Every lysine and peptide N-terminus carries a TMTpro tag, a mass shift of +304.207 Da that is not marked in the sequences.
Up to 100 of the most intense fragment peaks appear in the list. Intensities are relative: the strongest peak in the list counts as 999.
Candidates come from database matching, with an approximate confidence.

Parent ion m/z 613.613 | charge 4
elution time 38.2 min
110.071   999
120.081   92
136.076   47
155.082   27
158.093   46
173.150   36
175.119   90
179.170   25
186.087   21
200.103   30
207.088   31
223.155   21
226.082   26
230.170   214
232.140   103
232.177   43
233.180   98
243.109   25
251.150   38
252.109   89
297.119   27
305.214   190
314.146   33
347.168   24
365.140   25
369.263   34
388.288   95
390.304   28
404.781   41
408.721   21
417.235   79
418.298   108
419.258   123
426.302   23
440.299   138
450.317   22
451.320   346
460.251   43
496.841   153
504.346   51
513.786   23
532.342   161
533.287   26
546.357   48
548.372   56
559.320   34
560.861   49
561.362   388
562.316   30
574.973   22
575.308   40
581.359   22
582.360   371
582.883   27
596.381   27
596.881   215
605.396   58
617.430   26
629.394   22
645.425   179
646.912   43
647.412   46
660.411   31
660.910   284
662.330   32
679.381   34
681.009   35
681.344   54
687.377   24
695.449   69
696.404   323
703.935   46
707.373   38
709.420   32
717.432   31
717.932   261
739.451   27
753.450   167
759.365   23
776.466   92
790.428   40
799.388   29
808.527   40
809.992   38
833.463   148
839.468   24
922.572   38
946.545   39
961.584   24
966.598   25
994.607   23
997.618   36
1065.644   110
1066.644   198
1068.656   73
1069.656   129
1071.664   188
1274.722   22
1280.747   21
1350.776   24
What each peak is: 451.32: y1 +K, 582.36: y2 +M, 696.40: y3 +N, 833.46: y4 +H, 417.24: y4++, 946.55: y5 +L, 369.26: b1++ +K, 404.78: b2++ +A, 440.30: b3++ +A, 496.84: b4++ +L, 561.36: b5++ +E, 596.88: b6++ +A, 660.91: b7++ +Q, 717.93: b8++ +N, 753.45: b9++ +A, 809.99: b10++ +L, 679.38: y3-NH3, 408.72: y4-NH3++, 709.42: b8-NH3++, 158.09: int NA-CO, 186.09: int NA, 200.10: int AQ, 223.16: int LH-CO, 243.11: int QN, 251.15: int LH, 252.11: int HN, 314.15: int AQN, 110.07: imm H, 305.21: intact tag
Best hit: KAALEAQNALHNMK (confidence 99%)
Mods: only the fixed ones; Molecular formula: C89[13C]21H186N24[15N]6O29S; Explained intensity: 54%; Species: Homo sapiens; Precursor neutral mass: 2450.423 Da

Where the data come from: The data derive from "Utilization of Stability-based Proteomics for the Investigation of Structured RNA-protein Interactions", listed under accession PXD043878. The sample under study is from Homo sapiens. LNCaP nuclear lysates treated with RNA ligands; SPROX, TPP or triple helix pulldown; iFASP digestion, TMT 16-plex labelling, offline C18 cleanup; LC-MS/MS on Orbitrap Exploris 480. Sample details: strain: LNCaP; material: nuclear lysate. Peptides were produced with trypsin as the protease. Fragmentation: HCD; instrument: Orbitrap Exploris 480.